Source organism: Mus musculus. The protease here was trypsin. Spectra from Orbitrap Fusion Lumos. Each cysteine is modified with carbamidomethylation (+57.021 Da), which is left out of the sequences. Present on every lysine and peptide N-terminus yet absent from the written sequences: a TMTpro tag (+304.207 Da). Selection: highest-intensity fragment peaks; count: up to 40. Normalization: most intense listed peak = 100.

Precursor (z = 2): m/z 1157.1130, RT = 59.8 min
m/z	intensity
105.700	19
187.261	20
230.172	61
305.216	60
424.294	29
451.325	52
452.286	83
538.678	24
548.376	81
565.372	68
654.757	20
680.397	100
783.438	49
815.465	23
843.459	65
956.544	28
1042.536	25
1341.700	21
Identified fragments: tag ion at 305.216; a1 at 424.294; y1 at 451.325; b1 at 452.286; b2 at 565.372; b3 at 680.397; y4 at 783.438; a4 at 815.465; b4 at 843.459; b5 at 956.544; y6 at 1042.536
Best candidate: FLDYLSDLCVSMNK
Conf.: very high, 99%
Other contenders: -
PTMs: only the fixed ones
Elemental formula: C91[13C]14H167N19[15N]4O30S2
Theoretical neutral mass: 2312.2042 Da
Mass error: +3.1 ppm
Intensity explained: 70%
Cleavages seen: 8 of 13
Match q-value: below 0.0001
Protein: Inositol 1,4,5-trisphosphate-gated calcium channel ITPR1 (Itpr1, P11881)
Protein positions: 630-643
Organism: Mus musculus